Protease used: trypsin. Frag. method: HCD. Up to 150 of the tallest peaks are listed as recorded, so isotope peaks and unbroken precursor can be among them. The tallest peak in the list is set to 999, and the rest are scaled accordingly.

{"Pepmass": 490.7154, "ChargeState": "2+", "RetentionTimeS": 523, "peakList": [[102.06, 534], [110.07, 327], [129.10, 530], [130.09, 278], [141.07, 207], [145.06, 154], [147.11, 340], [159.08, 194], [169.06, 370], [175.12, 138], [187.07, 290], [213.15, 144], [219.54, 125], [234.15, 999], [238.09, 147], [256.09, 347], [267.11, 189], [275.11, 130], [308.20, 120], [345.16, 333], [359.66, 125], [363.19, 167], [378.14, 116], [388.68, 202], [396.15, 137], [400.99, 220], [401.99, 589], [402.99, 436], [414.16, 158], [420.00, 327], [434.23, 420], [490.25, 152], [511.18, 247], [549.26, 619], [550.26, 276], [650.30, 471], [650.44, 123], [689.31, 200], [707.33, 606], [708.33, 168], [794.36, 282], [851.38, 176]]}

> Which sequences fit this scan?
1) EGSGTDAESK (very strong, 99%)

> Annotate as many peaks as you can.
- y1, 147.11
- y2, 234.15
- y3, 363.19
- y4, 434.23
- y5, 549.26
- y6, 650.30
- y7, 707.33
- y8, 794.36
- y9, 851.38
- b2, 187.07
- y1-H2O, 129.10
- y1-NH3, 130.09
- y7-H2O, 689.31
- y7-H2O²⁺, 345.16
- y8-H2O²⁺, 388.68
- b2-H2O, 169.06
- b3-H2O, 256.09
- a1, 102.06
- a2, 159.08
- int GS, 145.06
- y5 M+1, 550.26
- y7 M+1, 708.33

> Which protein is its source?
Succinate--CoA ligase [ADP-forming] subunit alpha, mitochondrial (LSC1, P53598), residues 290 to 299.

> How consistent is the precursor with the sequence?
Theoretical m/z = 490.7120, thus error = +6.9 ppm.

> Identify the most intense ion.
The peak at m/z 234.15 is assigned to y2, which represents the last 2 residues (SK), charge 1+.